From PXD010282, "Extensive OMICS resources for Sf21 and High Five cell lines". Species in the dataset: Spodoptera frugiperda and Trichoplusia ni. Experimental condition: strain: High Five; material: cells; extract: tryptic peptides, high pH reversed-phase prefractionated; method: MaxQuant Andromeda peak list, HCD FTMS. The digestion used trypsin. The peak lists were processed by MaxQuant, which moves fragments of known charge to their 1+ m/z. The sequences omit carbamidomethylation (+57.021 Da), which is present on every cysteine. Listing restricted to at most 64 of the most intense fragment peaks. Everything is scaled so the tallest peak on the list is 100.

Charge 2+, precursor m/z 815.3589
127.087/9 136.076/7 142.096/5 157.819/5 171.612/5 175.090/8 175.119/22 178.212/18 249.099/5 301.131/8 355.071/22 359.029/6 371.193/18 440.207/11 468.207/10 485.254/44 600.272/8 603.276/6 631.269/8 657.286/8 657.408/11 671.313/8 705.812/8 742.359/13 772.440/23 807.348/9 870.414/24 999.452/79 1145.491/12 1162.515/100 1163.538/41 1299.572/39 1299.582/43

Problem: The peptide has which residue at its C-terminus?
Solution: R (arginine).

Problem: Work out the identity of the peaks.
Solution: imm. Y (136.076) | a2 (175.090) | y1 (175.119) | internal-HY (301.131) | a4 (440.207) | b4 (468.207) | y3 (485.254) | y4 (600.272) | a5 (603.276) | b5 (631.269) | y5 (671.313) | y11-NH3 2+ (705.812) | y6 (742.359) | y7 (870.414) | y8 (999.452) | b10 (1145.491) | y9 (1162.515) | y10 (1299.572)

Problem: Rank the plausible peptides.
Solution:
#1 AMQHYEQAADYFR [99%]

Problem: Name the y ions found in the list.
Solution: y1, y3, y4, y5, y6, y7, y8, y9 and y10.

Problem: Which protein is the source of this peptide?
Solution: Alpha-soluble NSF attachment protein (LOC118277927, A0A2H1VB03, Spodoptera frugiperda), residues 139 to 151; the same sequence is also encoded elsewhere (other genes: 1).

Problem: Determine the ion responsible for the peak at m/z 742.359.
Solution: The peak at m/z 742.359 is the ion y6, which here means the last 6 residues (AADYFR), charge 1+.

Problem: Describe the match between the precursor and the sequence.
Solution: m/z (calc) = 815.3594; error = -0.6 ppm.